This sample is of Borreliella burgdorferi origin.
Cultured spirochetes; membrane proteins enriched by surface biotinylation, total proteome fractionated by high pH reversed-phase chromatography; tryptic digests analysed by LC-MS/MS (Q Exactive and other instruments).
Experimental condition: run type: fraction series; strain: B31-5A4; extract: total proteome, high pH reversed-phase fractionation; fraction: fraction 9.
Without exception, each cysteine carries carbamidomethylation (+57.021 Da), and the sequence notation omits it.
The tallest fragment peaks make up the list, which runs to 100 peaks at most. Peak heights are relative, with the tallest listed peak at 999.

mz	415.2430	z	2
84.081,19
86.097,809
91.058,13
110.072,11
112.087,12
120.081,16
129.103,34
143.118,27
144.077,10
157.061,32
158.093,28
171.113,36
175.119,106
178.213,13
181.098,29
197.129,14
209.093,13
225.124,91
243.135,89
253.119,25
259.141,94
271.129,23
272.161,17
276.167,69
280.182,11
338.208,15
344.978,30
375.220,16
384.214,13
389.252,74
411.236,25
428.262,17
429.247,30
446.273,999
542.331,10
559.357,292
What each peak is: y1 at 175.119; y4 at 446.273; y5 at 559.357; y5 2+ at 280.182; b2 at 271.129; b3 at 384.214; y1-NH3 at 158.093; y4-H2O at 428.262; y4-NH3 at 429.247; y5-NH3 at 542.331; b2-H2O at 253.119; a2 at 243.135; internal ISA at 272.161; imm L/I at 86.097; imm R-NH3 at 112.087
Assignment: [Acetyl]-DILISAR (confidence 90%)
Mods: acetylation on the N-terminus; Theoretical neutral mass: 828.4705 Da; Mass error: +1.1 ppm; Backbone bonds with an ion: 3 of 6